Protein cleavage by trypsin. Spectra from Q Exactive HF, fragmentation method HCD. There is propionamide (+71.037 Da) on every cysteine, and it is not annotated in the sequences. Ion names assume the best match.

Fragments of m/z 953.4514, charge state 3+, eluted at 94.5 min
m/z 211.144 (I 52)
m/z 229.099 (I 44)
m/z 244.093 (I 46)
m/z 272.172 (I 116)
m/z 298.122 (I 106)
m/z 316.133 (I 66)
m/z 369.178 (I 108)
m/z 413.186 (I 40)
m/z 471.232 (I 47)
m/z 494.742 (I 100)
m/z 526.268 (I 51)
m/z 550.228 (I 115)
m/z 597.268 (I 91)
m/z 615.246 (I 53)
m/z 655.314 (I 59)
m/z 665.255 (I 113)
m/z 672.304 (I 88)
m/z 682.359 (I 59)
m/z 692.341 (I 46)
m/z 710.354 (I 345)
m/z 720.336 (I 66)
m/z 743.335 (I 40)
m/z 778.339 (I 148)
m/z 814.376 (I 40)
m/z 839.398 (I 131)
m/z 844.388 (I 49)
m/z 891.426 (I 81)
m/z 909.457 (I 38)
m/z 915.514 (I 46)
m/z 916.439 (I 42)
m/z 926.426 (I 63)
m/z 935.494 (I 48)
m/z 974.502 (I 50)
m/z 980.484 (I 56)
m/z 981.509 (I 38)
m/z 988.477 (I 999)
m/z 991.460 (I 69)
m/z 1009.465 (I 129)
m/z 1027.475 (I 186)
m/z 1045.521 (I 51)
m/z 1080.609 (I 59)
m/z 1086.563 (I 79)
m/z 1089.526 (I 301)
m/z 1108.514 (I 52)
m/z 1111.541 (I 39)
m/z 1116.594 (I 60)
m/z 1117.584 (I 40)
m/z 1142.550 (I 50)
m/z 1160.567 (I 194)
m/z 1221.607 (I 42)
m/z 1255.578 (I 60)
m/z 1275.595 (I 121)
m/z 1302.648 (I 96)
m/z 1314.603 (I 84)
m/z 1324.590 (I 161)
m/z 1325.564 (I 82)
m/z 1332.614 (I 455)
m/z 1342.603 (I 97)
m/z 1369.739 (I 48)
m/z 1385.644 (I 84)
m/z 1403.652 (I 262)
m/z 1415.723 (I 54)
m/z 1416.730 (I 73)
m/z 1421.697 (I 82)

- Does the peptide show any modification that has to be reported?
  No, none to report.

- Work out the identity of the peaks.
  - 211.144: internal PL
- 229.099: internal PM
- 244.093: internal AGD
- 298.122: internal SPM-H2O
- 316.133: internal SPM
- 369.178: b4
- 413.186: internal PSPM
- 471.232: internal PMIE
- 494.742: y8^2+
- 526.268: internal PSPMI
- 550.228: y4
- 597.268: b6
- 655.314: internal PSPMIE
- 665.255: y5
- 682.359: a7
- 692.341: b7-H2O
- 710.354: b7
- 778.339: y6
- 839.398: b8
- 891.426: y7
- 916.439: y17^2+
- 926.426: b9
- 988.477: y8
- 1009.465: b10-H2O
- 1027.475: b10
- 1089.526: y9
- 1142.550: y10-H2O
- 1160.567: y10
- 1255.578: b12
- 1275.595: y11
- 1314.603: y12-H2O
- 1324.590: b13-H2O
- 1332.614: y12
- 1342.603: b13
- 1385.644: y13-H2O
- 1403.652: y13

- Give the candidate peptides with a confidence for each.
  PSPSPMIESTPMSIAGDATPLLDEMDR
Certainty: 0.99

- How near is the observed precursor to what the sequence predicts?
  Compared with the calculated m/z (953.4467), the error amounts to +4.9 ppm.